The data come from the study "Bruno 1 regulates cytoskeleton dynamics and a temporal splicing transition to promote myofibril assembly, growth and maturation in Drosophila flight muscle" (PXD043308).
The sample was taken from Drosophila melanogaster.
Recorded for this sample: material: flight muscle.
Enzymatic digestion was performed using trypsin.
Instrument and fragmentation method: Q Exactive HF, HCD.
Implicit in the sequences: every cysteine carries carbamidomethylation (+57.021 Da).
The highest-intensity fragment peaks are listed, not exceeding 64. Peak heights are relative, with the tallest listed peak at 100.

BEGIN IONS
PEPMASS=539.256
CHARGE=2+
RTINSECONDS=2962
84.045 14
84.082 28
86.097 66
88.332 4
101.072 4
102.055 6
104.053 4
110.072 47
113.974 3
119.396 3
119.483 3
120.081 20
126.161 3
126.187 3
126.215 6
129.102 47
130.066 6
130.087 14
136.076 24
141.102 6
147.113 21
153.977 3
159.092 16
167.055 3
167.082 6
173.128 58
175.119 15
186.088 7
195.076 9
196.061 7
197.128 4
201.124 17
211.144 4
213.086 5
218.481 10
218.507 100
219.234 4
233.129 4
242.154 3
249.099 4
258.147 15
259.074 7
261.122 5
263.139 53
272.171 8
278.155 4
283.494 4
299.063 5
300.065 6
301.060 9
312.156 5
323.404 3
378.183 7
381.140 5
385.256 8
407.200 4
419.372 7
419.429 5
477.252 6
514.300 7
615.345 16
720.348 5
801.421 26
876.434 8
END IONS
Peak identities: 84.045 is imm(E-18), 86.097 is imm(L/I), 102.055 is a1, 104.053 is imm(M), 159.092 is imm(W), 175.119 is y1, 213.086 is b2-64, 259.074 is b2-18, 272.171 is y2, 385.256 is y3, 514.300 is y4, 615.345 is y5, 801.421 is y6
Peptide candidates:
* EM(ox)WTELPR | 99%
Elemental formula: C47H72N12O15S
Backbone bonds with an ion: 6 of 7
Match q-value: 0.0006
Protein match: Probable small nuclear ribonucleoprotein Sm D2 (SmD2, Q9VI10)
Protein positions: 71-78
Neutral mass: 1076.497 Da
Order taken from the database: E1-M2
Further peaks fit a co-eluting peptide: TVGVGWVCAK, charge 2, m/z 538.78; its peaks: 147.113 is y1, 201.124 is b2, 258.147 is b3, 378.183 is y3, 477.252 is y4, 720.348 is y6, 876.434 is y8